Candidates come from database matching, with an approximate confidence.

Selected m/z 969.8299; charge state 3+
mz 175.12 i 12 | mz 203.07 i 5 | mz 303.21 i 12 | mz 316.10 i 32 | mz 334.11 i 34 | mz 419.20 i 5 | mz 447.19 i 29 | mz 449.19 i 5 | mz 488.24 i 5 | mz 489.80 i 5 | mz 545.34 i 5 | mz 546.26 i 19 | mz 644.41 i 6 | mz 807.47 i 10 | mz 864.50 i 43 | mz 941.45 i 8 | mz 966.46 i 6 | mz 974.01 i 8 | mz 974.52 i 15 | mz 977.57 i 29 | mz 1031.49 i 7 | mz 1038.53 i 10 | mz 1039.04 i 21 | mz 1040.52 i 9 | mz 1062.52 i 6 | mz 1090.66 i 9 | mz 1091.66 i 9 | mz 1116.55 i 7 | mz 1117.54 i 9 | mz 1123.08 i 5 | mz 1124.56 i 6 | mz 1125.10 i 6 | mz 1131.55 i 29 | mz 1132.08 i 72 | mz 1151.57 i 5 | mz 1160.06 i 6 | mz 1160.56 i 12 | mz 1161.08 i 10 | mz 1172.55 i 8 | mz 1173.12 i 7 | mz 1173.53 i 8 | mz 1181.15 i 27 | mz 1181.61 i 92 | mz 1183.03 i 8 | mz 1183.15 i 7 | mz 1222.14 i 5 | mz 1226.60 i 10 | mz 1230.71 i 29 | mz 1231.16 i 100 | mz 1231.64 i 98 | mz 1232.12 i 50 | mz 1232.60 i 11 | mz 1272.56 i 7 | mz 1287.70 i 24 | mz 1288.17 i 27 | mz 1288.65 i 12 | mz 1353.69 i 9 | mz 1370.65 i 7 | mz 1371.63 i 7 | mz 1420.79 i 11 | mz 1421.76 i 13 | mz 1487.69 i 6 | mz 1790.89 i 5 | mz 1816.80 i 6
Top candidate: none found

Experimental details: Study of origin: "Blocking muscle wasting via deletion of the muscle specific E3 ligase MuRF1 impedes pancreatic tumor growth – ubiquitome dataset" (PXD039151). Sample source (organism): Mus musculus. Tibialis anterior muscles pooled per group (3-6 mice), proteins extracted and trypsin digested, diGly (K-ε-GG) peptides enriched with the PTMScan Ubiquitin Remnant Motif kit, LC-MS/MS on Orbitrap Fusion Lumos. Sample conditions: material: tibialis anterior muscle (pooled); extract: diGly (K-ε-GG) ubiquitin remnant peptide enrichment. Cleaved with trypsin. The fragmentation method was HCD, and the measurements were made on Orbitrap Fusion Lumos.